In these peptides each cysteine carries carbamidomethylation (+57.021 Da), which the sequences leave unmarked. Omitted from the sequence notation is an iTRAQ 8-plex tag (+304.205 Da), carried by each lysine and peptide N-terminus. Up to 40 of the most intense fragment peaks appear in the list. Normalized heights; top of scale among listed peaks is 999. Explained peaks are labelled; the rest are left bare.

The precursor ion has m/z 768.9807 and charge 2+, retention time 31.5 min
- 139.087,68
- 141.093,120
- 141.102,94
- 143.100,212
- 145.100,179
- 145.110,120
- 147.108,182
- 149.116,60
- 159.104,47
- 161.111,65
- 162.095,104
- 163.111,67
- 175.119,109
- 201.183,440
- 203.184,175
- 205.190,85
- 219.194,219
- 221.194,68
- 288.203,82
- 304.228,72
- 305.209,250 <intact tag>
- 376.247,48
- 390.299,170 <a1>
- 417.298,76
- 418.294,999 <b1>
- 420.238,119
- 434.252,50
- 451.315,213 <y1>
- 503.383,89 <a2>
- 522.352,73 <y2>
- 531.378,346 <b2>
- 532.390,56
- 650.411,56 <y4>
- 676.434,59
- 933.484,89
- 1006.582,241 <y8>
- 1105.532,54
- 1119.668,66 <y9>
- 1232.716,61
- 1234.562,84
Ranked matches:
1. IIPASTGAAK (prob. 0.99)
Formula: C55[13C]14H121N17[15N]2O19
Theoretical neutral mass: 1535.9497 Da
Matched intensity: 43%
Cleavages seen: 5 of 9
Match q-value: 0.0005
Termini: one end was not made by the enzyme
Residues whose order the peaks leave open: P3-T6, G7-A8

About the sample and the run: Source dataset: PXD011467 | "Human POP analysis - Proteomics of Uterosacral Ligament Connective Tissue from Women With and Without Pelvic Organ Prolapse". Derived from Homo sapiens. The digest was prepared with trypsin. MS instrument: Q Exactive.